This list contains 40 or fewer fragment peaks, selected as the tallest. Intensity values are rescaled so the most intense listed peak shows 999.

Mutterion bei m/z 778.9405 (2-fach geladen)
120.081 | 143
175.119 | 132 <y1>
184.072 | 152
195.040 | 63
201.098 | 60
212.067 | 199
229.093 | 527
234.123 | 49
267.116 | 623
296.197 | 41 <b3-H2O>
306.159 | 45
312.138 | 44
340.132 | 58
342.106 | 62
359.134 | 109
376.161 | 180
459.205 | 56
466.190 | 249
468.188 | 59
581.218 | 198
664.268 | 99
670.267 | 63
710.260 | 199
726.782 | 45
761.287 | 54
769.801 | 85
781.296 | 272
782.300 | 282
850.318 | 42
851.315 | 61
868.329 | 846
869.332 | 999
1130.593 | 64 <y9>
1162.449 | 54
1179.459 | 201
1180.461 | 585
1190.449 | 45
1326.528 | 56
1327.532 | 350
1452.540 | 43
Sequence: LTVINQTQKENLR 0.55; alternatively another sequence or form 0.45

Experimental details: The sample was prepared from Mus musculus. The sample: material: kidney; time: adult; extract: 80S ribosome (monosome) proteins. Proteins were subjected to digestion with trypsin. Instrument: Orbitrap Fusion Lumos, HCD.